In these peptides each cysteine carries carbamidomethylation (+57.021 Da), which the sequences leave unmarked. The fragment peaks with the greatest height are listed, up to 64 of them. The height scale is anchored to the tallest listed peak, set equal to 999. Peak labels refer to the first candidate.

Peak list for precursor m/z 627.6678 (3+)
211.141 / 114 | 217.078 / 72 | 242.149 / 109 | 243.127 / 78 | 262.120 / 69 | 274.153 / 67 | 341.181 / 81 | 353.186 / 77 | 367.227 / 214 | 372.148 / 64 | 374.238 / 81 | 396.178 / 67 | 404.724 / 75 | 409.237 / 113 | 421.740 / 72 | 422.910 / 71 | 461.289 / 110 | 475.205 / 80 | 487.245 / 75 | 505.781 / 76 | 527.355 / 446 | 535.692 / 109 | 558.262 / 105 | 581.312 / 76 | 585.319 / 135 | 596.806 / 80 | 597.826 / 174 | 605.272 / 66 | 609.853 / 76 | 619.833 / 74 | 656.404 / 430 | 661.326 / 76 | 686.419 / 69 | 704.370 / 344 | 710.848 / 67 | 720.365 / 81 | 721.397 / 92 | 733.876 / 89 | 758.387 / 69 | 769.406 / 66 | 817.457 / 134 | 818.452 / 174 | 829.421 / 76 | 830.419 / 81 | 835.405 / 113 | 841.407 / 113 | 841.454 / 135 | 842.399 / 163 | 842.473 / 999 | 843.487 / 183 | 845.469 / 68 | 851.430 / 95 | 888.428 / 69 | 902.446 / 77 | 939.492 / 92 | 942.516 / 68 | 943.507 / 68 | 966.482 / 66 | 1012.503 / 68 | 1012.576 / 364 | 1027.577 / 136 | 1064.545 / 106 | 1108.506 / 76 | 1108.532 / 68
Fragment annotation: y(3) = 374.238, y(6) = 704.370, y(7) = 817.457, y(7)^2 = 409.237, y(12)^2 = 710.848, b(4) = 461.289, b(6) = 721.397, b(9) = 1064.545, y(9)-H2O = 1027.577, y(13)-H2O^2 = 758.387
What it could be: {"HLPLPYDEVICAVNLK": "90%"}
Formula: C86H137N21O24S; Monoisotopic mass: 1879.9866 Da; Precursor error: -2.7 ppm; Backbone bonds with an ion: 5 of 15; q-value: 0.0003; Protein match: Polyphosphoinositide phosphatase (FIG4, Q92562); Protein positions: 642-657; Organism: Homo sapiens; Precursor neutral mass: 1879.982 Da

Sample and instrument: The sample is from Homo sapiens. Sample conditions: material: esophagogastric junction tissue. Proteins were digested with trypsin. Recorded on autoflex.